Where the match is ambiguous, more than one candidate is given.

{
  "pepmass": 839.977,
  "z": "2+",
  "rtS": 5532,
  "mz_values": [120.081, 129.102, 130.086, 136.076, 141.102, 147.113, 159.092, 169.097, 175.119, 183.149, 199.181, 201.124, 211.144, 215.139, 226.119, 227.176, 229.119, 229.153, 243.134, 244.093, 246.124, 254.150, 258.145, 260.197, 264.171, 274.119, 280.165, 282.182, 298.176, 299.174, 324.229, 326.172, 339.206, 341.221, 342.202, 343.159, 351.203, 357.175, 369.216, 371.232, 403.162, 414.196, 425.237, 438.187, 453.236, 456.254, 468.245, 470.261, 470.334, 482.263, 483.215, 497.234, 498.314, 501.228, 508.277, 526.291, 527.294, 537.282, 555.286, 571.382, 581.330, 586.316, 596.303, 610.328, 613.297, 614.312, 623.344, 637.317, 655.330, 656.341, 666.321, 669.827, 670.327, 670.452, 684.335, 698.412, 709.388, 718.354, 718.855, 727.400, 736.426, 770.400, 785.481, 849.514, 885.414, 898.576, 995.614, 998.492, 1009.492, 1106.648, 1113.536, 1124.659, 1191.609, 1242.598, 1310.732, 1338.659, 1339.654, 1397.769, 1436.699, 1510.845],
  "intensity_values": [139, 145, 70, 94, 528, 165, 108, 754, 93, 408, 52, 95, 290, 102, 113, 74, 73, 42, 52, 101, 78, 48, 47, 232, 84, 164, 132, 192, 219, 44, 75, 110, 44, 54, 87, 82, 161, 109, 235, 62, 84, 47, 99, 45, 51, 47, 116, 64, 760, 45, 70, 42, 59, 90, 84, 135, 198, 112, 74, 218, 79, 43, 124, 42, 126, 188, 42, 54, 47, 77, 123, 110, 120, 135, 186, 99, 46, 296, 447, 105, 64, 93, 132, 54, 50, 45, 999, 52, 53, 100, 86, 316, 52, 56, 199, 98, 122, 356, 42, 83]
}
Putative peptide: APISWEPIDVTPIIK
Chance of being right: 0.99
Mods: none
Formula: C80H127N17O22
Theoretical neutral mass: 1677.9342 Da
Intensity explained: 66%
Backbone bonds with an ion: 11 of 14
Precursor neutral mass: 1677.939 Da
Specificity: one end was not made by the enzyme
Order taken from the database: A1-P2, P7-I8, P12-I13
Ions assigned: 129.102 is y1-H2O+; 130.086 is y1-NH3+; 141.102 is a2+; 147.113 is y1+; 159.092 is imm W; 169.097 is b2+; 183.149 is int. PI-CO; 199.181 is int. II-CO; 201.124 is int. IS; 211.144 is int. PI; 227.176 is int. II; 229.119 is int. ID; 246.124 is int. SW-CO; 260.197 is y2+; 264.171 is b3-H2O+; 274.119 is int. SW; 280.165 is int. PIS-H2O; 282.182 is b3+; 298.176 is int. PIS; 324.229 is int. PII; 326.172 is int. PID; 341.221 is a4+; 351.203 is b4-H2O+; 369.216 is b4+; 403.162 is int. SWE; 425.237 is int. PIDV; 470.334 is y4+; 498.314 is y9++; 526.291 is int. PIDVT; 537.282 is b5-H2O+; 555.286 is b5+; 571.382 is y5+; 613.297 is int. PISWE; 623.344 is int. PIDVTP; 656.341 is a6+; 666.321 is b6-H2O+; 670.452 is y6+; 684.335 is b6+; 785.481 is y7+; 995.614 is y9+; 1009.492 is b9+; 1106.648 is y10-H2O+; 1124.659 is y10+; 1191.609 is b11-H2O+; 1310.732 is y11+; 1397.769 is y12+; 1510.845 is y13+

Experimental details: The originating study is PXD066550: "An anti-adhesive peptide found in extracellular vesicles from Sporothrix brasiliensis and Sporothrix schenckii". The sample originates from Sporothrix sp. Enzyme used for proteolysis: trypsin. The instrument in this experiment was Orbitrap Exploris 480; ions were fragmented by HCD.